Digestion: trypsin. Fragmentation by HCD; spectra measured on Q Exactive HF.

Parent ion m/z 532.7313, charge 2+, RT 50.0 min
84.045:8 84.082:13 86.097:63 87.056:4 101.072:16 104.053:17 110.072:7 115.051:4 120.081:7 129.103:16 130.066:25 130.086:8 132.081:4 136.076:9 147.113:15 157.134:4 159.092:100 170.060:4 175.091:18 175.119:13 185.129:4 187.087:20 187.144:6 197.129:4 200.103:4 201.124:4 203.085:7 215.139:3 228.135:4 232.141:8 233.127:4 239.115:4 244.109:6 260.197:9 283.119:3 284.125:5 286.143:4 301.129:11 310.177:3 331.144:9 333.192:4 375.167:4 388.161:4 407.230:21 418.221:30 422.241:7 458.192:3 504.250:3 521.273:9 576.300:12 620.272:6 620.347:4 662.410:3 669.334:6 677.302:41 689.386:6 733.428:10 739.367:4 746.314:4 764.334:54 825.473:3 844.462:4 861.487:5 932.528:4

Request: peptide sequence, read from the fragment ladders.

The precursor is at m/z 532.7313, its charge is 2+, and its neutral mass is 1063.448 Da.

y series | from C-terminus | start H2O + H+ (19.018):
y1 175.119: +156.101 = R
y2 232.141: +57.022 = G
y3 418.221: +186.080 = W
y 677.302: +259.081 = possibly C(+57.02) + V, or M + Q (order not shown)
y 764.334: +87.032 = S
Step from the final y ion to the whole peptide (MH+): 300.12 = possibly H + Y, or N + W (order not shown)

With a proton (1.007) as the starting point, the b ladder from the N-terminus reads:
b 115.051: +114.044 = possibly N, or G + G
b 301.129: +186.078 = W
b 388.161: +87.032 = S

Sequence with mass gaps: [114.044 Da]WS[259.081 Da]WGR.

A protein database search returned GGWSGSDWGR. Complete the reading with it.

114.044 = GG (calculated 114.043)
259.081 = GSD (calculated 259.080)
Total: 1063.447 Da calculated, 1063.448 Da from the precursor.

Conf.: secure, 99%
Annotated peaks: a_2 87.056 | b_2 115.051 | imm. W 159.092 | y_1 175.119 | y_2 232.141 | b_3-H2O 283.119 | b_3 301.129 | internal-GWS 331.144 | b_4 388.161 | y_3 418.221 | y_6 677.302 | y_7 764.334